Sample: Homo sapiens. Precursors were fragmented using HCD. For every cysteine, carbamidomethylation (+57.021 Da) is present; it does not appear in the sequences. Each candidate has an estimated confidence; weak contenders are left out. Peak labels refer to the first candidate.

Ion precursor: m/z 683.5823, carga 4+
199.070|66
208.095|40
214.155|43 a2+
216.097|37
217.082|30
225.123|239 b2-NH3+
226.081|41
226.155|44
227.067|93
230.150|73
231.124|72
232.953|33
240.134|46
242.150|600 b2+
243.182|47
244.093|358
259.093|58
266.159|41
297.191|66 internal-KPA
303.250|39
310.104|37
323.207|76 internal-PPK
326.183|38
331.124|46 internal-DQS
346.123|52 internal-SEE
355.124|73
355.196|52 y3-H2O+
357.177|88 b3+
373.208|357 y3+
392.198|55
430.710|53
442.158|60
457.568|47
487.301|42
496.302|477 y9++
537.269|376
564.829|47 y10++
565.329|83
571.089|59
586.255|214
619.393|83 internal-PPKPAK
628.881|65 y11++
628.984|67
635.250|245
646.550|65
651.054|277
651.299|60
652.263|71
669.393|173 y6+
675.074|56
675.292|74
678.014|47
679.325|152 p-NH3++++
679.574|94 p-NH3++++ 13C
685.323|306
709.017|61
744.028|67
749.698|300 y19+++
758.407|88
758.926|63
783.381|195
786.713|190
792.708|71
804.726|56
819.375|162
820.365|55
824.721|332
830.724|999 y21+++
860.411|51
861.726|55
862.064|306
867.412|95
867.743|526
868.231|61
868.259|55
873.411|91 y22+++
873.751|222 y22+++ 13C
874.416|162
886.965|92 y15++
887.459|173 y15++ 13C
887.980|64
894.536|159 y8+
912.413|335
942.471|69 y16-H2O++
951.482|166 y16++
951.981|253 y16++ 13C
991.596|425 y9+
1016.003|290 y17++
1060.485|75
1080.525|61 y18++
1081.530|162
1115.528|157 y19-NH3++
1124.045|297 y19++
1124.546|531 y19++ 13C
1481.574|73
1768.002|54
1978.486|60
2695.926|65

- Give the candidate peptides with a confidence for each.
  IQDQSEEEEEEEKHPPKPAKPEK (99%)